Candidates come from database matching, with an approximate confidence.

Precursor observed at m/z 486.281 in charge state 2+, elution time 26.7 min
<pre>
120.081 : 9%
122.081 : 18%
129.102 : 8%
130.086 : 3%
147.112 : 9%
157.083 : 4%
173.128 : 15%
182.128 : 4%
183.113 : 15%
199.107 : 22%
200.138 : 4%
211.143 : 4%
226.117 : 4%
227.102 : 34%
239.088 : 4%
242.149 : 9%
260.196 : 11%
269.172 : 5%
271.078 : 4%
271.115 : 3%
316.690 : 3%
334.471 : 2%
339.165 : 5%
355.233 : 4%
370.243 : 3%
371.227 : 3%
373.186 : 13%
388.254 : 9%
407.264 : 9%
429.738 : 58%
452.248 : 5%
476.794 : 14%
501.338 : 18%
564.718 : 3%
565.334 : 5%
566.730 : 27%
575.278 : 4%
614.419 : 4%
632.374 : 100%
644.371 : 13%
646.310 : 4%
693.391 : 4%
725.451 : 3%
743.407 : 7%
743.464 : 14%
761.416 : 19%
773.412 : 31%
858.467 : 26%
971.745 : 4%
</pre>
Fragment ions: 147.11 [y1 +K], 260.20 [y2 +L], 407.26 [y3 +F], 632.37 [y5 +PQ], 316.69 [y5++], 761.42 [y6 +E], 858.47 [y7 +P], 429.74 [y7++], 211.14 [b2 +LP], 129.10 [y1-H2O], 130.09 [y1-NH3], 743.41 [y6-H2O], 199.11 [internal-PE-CO], 226.12 [internal-PQ], 227.10 [internal-PE], 373.19 [internal-PQF], 120.08 [F immonium]
Rank 1: LPEPQFLK (prob. 0.99)
Theoretical neutral mass: 970.5488 Da | Bond coverage: 6 of 7 | From protein: Uncharacterized protein (SS50377_12404, V6M2F0) | Position in protein: 38-45 | Measured neutral mass: 970.547 Da

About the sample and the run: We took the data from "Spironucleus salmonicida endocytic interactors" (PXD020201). The origin of the sample is Spironucleus salmonicida. Cleaved with trypsin. The instrument used was Orbitrap Fusion Lumos.